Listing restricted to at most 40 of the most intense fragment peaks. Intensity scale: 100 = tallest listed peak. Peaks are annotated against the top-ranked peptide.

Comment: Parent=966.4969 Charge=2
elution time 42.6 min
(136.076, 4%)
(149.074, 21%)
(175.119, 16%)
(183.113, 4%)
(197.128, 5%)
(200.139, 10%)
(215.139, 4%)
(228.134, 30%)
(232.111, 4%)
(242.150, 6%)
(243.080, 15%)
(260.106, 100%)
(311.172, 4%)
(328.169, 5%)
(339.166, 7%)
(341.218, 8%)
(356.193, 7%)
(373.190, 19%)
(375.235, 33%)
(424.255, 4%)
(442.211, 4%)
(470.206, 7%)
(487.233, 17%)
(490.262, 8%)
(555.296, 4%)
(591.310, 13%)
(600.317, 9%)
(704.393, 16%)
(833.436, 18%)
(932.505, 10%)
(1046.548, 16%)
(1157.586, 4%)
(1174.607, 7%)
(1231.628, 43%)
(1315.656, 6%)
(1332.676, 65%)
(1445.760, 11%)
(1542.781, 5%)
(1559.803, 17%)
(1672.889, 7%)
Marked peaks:
y1: 175.119
y3: 375.235
y4: 490.262
y5: 591.310
y6: 704.393
y7: 833.436
y8: 932.505
y9: 1046.548
y10: 1174.607
y11: 1231.628
y12: 1332.676
y13: 1445.760
y14: 1559.803
y15: 1672.889
b2: 260.106
b3: 373.190
b4: 487.233
b5: 600.317
y10-NH3: 1157.586
y12-NH3: 1315.656
y14-NH3: 1542.781
b2-NH3: 243.080
b4-NH3: 470.206
a2: 232.111
internal IT-H2O: 197.128
internal IN-CO: 200.139
internal IT: 215.139
internal IN: 228.134
internal QI: 242.150
internal INI: 341.218
internal QIN: 356.193
Top hit: MQINITGQNVELTDSLR
Posterior probability: 99%
PTMs: none
Elemental formula: C80H138N24O29S
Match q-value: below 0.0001
Protein: Ribosome hibernation promoting factor (VSAL_I0497, B6EMA1)
Taxon: Aliivibrio salmonicida
Observed mass: 1930.979 Da
Stretches of unproven order: M1-Q2, S15-L16

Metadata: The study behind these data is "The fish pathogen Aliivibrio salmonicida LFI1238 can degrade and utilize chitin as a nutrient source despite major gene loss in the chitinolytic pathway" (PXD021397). Sample from Aliivibrio salmonicida LFI1238. Sample details: strain: LFI1238; medium: minimal medium with 1% beta-chitin as sole carbon source; time: mid-exponential phase. For digestion, trypsin was used. Fragmentation by HCD; spectra measured on Q Exactive.